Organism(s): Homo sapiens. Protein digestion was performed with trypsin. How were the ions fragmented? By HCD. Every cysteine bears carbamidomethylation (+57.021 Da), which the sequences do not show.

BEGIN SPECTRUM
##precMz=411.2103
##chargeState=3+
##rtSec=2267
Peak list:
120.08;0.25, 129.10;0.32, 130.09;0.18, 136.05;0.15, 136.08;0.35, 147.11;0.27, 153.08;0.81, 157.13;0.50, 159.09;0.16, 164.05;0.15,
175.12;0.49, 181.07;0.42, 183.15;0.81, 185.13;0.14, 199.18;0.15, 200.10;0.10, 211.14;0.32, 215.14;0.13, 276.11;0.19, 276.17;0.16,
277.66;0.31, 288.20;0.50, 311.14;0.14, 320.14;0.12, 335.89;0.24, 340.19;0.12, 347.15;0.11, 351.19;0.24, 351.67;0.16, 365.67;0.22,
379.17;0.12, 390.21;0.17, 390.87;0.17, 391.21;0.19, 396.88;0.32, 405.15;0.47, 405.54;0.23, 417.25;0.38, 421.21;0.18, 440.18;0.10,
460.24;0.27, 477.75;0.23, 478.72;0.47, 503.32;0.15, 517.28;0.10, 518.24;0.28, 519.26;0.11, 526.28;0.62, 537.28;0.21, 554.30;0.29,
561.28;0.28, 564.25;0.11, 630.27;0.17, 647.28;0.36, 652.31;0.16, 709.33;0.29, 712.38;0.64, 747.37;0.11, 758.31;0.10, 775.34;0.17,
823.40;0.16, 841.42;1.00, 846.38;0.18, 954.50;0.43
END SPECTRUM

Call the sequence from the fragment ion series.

The precursor's neutral mass is 1230.609 Da, given m/z 411.2103 and charge 3+.

In the y series, reading runs from the C-terminus and begins at water plus a proton (19.018):
y1 175.12: +156.10 = R
y2 288.20: +113.08 = L/I
y3 417.25: +129.05 = E
y4 554.30: +137.05 = H
y6 712.38: +158.08 = a gap (could be A + S, or G + T, in either order)
y7 841.42: +129.04 = E
y8 954.50: +113.08 = L/I
From the final y ion to the full peptide (MH+): 277.12 = a gap (could be N + Y, in either order)

Starting from a proton (1.007), the b series reads from the N-terminus:
b1 181.07: +180.06 = H with the terminal +43.01
b3 391.21: +210.14 = a gap (could be L/I + P, in either order)

b 181.07 plus y 954.50 differs from the neutral mass plus two protons by 97.05 = P

Reading, N- to C-terminus: (carb)-HPLE[158.08]HELR (unresolved stretches are given as masses). L is written for L/I.

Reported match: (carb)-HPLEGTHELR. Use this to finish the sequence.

158.08 Da is GT, whose residues add up to 158.069.
Total: 1230.611 Da calculated, 1230.609 Da from the precursor.

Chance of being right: 99%
Identified fragments: 153.08: a1, 175.12: y1, 181.07: b1, 183.15: internal PL-CO, 211.14: internal PL, 277.66: y4 2+, 288.20: y2, 340.19: internal PLE, 351.19: y9 3+, 391.21: b3, 405.54: p-NH3 3+, 417.25: y3, 421.21: y7 2+, 477.75: y8 2+, 517.28: y9-H2O 2+, 526.28: y9 2+, 537.28: y4-NH3, 554.30: y4, 712.38: y6, 823.40: y7-H2O, 841.42: y7, 954.50: y8